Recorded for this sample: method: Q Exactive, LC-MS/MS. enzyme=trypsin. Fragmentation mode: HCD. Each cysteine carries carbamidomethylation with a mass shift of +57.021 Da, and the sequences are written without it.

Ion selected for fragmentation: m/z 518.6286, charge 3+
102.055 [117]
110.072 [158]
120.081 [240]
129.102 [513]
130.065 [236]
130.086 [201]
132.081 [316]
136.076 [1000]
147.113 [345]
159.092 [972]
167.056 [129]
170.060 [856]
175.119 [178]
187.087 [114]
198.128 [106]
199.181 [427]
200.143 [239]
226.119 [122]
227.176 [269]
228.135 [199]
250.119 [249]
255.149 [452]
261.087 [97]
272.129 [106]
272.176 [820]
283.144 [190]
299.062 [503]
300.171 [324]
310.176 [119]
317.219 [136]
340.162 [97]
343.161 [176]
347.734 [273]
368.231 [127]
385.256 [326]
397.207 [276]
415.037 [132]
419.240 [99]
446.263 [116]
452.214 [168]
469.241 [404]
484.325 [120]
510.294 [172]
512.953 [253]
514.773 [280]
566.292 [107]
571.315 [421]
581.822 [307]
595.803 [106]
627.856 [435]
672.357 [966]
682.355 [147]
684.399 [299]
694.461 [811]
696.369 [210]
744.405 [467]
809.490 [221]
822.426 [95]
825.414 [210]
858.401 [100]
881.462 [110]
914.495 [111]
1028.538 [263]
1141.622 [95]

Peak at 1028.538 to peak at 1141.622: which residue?
The two peaks differ by 113.084; this matches leucine or isoleucine (L/I), residue mass 113.084.

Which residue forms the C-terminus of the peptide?
It is lysine (K).

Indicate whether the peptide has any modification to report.
No, none.

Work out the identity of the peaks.
- 147.113: y1+
- 317.219: y3+
- 446.263: y4+
- 672.357: y6+
- 914.495: y8+
- 1028.538: y9+
- 514.773: y9++
- 1141.622: y10+
- 571.315: y10++
- 627.856: y11++
- 684.399: y12++
- 300.171: b2+
- 129.102: y1-H2O+
- 130.086: y1-NH3+
- 272.176: a2+
- 385.256: a3+
- 512.953: precursor-NH3+++
- 469.241: int NKPE
- 102.055: immonium E
- 159.092: immonium W

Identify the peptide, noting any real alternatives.
WLIINNKPEEGLK, probability 0.99

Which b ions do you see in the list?
b2.